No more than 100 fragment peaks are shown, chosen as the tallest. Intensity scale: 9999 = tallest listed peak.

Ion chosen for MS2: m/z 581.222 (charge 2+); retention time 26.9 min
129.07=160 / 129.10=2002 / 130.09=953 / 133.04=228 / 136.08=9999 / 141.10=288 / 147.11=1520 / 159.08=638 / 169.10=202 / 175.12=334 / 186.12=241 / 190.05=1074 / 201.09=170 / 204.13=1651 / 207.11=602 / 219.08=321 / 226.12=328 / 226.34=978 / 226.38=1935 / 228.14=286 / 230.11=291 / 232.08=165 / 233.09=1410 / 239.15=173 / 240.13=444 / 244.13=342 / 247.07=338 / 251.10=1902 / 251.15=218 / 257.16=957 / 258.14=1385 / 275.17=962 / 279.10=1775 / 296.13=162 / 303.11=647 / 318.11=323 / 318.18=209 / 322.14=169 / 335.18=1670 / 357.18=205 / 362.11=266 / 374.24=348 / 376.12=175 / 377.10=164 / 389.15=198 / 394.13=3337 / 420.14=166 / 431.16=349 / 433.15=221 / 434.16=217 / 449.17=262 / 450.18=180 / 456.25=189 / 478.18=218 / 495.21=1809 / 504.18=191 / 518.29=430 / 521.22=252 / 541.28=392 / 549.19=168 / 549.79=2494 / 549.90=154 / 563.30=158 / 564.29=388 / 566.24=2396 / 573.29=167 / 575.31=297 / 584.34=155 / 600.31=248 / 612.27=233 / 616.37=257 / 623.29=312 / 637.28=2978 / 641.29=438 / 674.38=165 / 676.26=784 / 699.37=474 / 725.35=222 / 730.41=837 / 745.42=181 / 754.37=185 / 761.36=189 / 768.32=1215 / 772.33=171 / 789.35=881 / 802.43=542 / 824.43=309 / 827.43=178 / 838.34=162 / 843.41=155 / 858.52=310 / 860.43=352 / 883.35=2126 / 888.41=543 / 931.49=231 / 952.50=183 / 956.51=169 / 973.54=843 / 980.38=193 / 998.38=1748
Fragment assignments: 147.11 y1 +K | 335.18 y2 +M(+57.02) | 495.21 y3 +C(+57.02) | 566.24 y4 +A | 637.28 y5 +A | 768.32 y6 +M | 883.35 y7 +D | 998.38 y8 +D | 279.10 b2 +YD | 394.13 b3 +D | 129.10 y1-H2O | 130.09 y1-NH3 | 478.18 y3-NH3 | 376.12 b3-H2O | 251.10 a2 | 219.08 internal DM-CO | 232.08 internal AC(+57.02) | 247.07 internal DM | 303.11 internal AAC(+57.02) | 318.11 internal DMA | 362.11 internal DDM | 389.15 internal DMAA | 133.04 immonium C(cam) | 136.08 immonium Y
Best hit: YDDMAAC(+57.02)M(+57.02)K, moderate / YDDMAAC(+57.02)MK(+57.02), very weak
These differ only in where the modification sits.
Observed mass: 1160.429 Da

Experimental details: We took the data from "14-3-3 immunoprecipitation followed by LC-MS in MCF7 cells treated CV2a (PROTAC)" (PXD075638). In terms of species, the sample is from Homo sapiens. Recorded for this sample: strain: MCF7; material: cells; extract: pan-14-3-3 immunoprecipitation. The proteins underwent trypsin digestion. MS instrument: Orbitrap Exploris 480 | fragmentation: HCD.